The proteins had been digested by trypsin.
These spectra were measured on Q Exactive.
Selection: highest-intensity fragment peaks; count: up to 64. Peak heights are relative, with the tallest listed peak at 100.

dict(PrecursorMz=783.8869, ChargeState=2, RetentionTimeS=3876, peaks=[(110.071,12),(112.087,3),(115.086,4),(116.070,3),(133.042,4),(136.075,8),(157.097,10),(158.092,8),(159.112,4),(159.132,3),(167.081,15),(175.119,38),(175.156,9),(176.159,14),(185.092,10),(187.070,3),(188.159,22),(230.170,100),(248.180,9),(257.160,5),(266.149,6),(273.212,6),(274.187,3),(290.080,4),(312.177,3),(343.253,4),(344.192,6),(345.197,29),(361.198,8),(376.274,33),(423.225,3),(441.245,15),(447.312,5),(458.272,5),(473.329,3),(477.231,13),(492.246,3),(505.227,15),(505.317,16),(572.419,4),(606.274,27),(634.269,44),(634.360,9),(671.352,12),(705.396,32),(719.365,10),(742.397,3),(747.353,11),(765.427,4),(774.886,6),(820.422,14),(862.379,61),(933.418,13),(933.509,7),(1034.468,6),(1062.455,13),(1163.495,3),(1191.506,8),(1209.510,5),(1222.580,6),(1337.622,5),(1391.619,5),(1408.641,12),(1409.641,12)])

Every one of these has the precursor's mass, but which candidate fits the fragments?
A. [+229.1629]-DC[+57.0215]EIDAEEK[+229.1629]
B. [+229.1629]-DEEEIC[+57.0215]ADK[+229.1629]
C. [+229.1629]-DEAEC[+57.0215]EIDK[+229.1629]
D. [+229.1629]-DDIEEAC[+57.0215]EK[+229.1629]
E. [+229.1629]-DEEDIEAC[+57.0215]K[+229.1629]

Option: A; peptide: [+229.1629]-DC[+57.0215]EIDAEEK[+229.1629].

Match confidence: very strong, 99%
Peak labels: intact tag = 230.170, b5 = 862.379, b3 = 634.269, y1 = 376.274, y4 = 705.396, b1 = 345.197, a3 = 606.274, y2 = 505.317, b2 = 505.227, y5 = 820.422, b7 = 1062.455, b6 = 933.418, a2 = 477.231, b4 = 747.353, y3 = 634.360, b8 = 1191.506, y6 = 933.509, a7 = 1034.468, precursor-H2O²⁺ = 774.886, y8 = 1222.580, internal-C[+57.0215]E = 290.080, C(cam) immonium = 133.042, internal-DA = 187.070